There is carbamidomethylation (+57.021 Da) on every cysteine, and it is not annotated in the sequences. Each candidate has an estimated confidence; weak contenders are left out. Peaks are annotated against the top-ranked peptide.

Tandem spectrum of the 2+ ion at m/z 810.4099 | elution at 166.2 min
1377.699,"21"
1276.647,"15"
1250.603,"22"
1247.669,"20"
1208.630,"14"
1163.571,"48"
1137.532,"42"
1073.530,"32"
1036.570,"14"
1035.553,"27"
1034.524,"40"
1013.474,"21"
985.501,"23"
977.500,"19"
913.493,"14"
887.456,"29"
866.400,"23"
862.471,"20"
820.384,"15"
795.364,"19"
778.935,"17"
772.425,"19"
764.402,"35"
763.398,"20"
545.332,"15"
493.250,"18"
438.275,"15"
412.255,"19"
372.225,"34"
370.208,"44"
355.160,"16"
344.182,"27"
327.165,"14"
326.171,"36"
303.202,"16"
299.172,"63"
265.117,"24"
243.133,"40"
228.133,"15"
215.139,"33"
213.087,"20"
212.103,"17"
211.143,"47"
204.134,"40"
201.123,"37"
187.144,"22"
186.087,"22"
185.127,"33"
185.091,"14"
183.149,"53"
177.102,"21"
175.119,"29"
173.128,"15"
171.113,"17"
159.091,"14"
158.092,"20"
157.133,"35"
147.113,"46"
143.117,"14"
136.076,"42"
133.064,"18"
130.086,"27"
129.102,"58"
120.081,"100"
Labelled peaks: 147.113 [y1 +K], 204.134 [y2 +G], 303.202 [y3 +V], 545.332 [y5 +LE], 862.471 [y8 +GLM[+15.9949]], 977.500 [y9 +D], 1137.532 [y10 +C], 1250.603 [y11 +L], 185.127 [b2 +AL], 299.172 [b3 +N], 370.208 [b4 +A], 129.102 [y1-H2O], 130.086 [y1-NH3], 913.493 [y9-CH4SO], 1073.530 [y10-CH4SO], 157.133 [a2], 412.255 [int(LNAL)]
Potential peptides:
1) ALNALCDGLM[+15.9949]LEVGK, probability 0.99
Modifications: oxidation on M10 | Molecular formula: C68H118N18O23S2 | Theoretical neutral mass: 1618.8059 Da | Precursor error: -0.4 ppm | Intensity explained: 31% | Bonds covered: 10 of 14 | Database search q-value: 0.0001 | Source protein: Enoyl-CoA hydratase, mitochondrial (echs1, Q7ZZ04) | Precursor neutral mass: 1618.805 Da

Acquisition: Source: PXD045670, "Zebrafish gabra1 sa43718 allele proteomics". Sample organism: Danio rerio. Conditions of this sample: material: whole brain homogenate. The digestion used trypsin. Instrument used: Q Exactive.